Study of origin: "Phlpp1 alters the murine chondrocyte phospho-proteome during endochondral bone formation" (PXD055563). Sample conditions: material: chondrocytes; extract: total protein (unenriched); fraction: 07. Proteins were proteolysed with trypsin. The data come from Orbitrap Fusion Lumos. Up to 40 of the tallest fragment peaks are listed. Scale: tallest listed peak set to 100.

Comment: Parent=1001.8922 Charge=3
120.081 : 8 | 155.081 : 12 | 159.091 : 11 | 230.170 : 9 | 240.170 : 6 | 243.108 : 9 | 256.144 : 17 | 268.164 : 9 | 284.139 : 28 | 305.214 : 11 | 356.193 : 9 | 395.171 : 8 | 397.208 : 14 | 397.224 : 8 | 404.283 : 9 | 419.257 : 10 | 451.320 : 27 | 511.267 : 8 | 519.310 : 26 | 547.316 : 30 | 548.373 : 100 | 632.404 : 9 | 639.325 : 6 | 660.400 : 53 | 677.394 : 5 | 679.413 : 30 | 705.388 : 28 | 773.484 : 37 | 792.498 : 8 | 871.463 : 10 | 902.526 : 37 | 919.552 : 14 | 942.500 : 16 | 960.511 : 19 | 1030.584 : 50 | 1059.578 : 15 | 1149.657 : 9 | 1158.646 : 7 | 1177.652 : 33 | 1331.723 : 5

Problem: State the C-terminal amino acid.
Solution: K = lysine.

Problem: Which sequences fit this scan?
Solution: (tmtpro)-NQLLEQFPGIEPWLNQIMPK(tmtpro) (confidence 99%)

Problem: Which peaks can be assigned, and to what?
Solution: [(451.320, "y1+"), (548.373, "y2+"), (679.413, "y3+"), (792.498, "y4+"), (419.257, "b1+"), (547.316, "b2+"), (660.400, "b3+"), (773.484, "b4+"), (902.526, "b5+"), (1030.584, "b6+"), (1177.652, "b7+"), (1331.723, "b9+"), (632.404, "a3+"), (1149.657, "a7+"), (155.081, "internal PG"), (243.108, "internal NQ"), (256.144, "internal PW-CO"), (268.164, "internal PGI"), (284.139, "internal PW"), (356.193, "internal LNQ"), (397.208, "internal PGIE"), (397.224, "internal PWL"), (511.267, "internal PWLN"), (639.325, "internal PWLNQ"), (120.081, "immonium F"), (159.091, "immonium W"), (305.214, "intact tag")]

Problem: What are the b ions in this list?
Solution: b1, b2, b3, b4, b5, b6, b7 and b9.

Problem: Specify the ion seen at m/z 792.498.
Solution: The identity of the m/z 792.498 peak is y4+: the last 4 residues (IMPK), charge 1+.

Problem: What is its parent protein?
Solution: Malignant T-cell-amplified sequence 1 (Mcts1, Q9DB27), residues 27 to 46.

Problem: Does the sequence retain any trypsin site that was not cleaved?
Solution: Missed sites: 0.